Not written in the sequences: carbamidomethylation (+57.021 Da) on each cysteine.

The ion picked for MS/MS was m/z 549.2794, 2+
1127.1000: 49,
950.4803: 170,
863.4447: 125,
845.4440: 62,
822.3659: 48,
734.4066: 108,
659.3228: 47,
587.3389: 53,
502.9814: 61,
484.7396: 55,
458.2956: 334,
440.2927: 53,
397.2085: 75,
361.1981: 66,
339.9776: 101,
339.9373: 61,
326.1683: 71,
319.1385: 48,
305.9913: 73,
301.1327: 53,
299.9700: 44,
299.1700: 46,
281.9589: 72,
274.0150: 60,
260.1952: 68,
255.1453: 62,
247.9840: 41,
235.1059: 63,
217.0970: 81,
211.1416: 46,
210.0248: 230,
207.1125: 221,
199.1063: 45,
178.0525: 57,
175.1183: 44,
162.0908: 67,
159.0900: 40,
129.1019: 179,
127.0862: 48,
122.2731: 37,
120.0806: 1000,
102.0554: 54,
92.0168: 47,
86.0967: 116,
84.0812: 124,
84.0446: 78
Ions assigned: 84.0446: imm E-H2O, 84.0812: imm K-NH3, 86.0967: imm L/I, 102.0554: imm E, 120.0806: imm F, 129.1019: y1-H2O, 199.1063: int. PT, 207.1125: a2, 217.0970: b2-H2O, 235.1059: b2, 260.1952: y2, 458.2956: y4, 587.3389: y5, 734.4066: y6, 845.4440: y7-H2O, 863.4447: y7, 950.4803: y8
Assignment: FSEFEPTLK
Match confidence: 99%
Modifications: none
Precursor mass error: +0.2 ppm
Order not shown by the fragments: P6-T7, L8-K9

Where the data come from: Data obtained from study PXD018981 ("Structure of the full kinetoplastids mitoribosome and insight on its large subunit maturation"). The study's record names Leishmania tarentolae and Trypanosoma cruzi cruzi. Proteins were proteolysed with trypsin. Spectrometer: Q Exactive.